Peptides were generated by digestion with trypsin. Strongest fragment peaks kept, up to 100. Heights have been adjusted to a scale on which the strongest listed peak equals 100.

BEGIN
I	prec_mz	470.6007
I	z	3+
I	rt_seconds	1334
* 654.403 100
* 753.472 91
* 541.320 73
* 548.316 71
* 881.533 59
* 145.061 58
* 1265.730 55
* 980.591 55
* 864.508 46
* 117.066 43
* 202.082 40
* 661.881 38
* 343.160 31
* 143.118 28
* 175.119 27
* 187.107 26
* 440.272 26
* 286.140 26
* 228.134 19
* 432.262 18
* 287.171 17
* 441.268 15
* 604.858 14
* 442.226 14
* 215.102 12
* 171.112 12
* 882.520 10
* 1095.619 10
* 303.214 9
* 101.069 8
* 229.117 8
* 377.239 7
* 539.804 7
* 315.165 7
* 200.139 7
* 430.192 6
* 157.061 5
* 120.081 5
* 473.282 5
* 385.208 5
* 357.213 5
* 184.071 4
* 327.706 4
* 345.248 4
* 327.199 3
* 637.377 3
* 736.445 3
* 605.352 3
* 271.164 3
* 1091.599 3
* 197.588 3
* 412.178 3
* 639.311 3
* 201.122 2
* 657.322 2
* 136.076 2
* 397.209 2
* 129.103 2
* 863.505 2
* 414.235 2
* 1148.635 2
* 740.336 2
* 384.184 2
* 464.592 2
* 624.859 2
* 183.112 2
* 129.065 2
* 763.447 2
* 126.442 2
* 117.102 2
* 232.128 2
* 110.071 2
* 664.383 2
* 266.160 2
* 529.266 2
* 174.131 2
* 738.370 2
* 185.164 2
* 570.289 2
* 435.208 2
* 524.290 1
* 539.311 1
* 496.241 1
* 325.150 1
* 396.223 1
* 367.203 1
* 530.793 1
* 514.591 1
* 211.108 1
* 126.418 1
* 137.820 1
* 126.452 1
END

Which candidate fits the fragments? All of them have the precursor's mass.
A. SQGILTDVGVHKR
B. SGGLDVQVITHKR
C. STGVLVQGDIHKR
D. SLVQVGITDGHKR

The peptide is SGGLDVQVITHKR (B). The matched b and y ions number 4 for A, 23 for B, 4 for C and 5 for D.

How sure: firm
Fragment annotation: 101.069 immonium Q; 110.071 immonium H; 117.066 a2; 143.118 GL-28 internal; 145.061 b2; 171.112 GL internal; 175.119 y1; 184.071 b3-18; 187.107 DV-28 internal; 200.139 VQ-28 internal; 201.122 LD-28 internal; 202.082 b3; 215.102 DV internal; 228.134 VQ internal; 229.117 LD internal; 266.160 HK internal; 271.164 y4^2; 286.140 GLD internal; 287.171 a4; 303.214 y2; 315.165 b4; 327.199 VQV internal; 327.706 y5^2; 343.160 DVQ internal; 377.239 y6^2; 385.208 GLDV internal; 412.178 b5-18; 430.192 b5; 432.262 y7-18^2; 440.272 y3; 441.268 y7^2; 442.226 DVQV internal; 464.592 p-18^3; 524.290 y4-17; 529.266 b6; 539.311 y9-18^2; 539.804 y9-17^2; 541.320 y4; 548.316 y9^2; 604.858 y10^2; 624.859 y11-17^2; 637.377 y5-17; 639.311 b7-18; 654.403 y5; 657.322 b7; 661.881 y12^2; 736.445 y6-17; 738.370 b8-18; 753.472 y6; 864.508 y7-17; 881.533 y7; 980.591 y8; 1095.619 y9; 1265.730 y11